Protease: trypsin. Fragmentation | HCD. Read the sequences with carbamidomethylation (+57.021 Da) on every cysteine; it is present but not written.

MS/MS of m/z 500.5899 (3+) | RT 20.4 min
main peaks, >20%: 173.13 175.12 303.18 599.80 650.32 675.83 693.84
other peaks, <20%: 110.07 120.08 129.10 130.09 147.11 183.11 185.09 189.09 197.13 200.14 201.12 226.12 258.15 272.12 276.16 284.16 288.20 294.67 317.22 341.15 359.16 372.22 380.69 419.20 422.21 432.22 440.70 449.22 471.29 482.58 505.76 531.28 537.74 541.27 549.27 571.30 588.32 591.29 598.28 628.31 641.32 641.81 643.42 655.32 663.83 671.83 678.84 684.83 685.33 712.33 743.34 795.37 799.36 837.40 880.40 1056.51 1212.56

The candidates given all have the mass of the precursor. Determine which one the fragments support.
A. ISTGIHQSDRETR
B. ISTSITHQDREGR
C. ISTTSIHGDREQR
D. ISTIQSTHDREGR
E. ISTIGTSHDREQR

C
Matched fragment ions of the b and y series: 6 for A, 7 for B, 13 for C, 5 for D and 9 for E.

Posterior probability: 99%
Interpreted peaks: y1+ at 175.12; y2+ at 303.18; y3+ at 432.22; y4+ at 588.32; y4++ at 294.67; y6++ at 380.69; y7++ at 449.22; y8++ at 505.76; y9++ at 549.27; y10++ at 599.80; y11++ at 650.32; y12++ at 693.84; b2+ at 201.12; y4-NH3+ at 571.30; y6-NH3+ at 743.34; y7-NH3+ at 880.40; y7-NH3++ at 440.70; y10-NH3++ at 591.29; y11-H2O++ at 641.32; y11-NH3++ at 641.81; y12-H2O++ at 684.83; b2-H2O+ at 183.11; b3-H2O+ at 284.16; a2+ at 173.13; int ST at 189.09; imm(H) at 110.07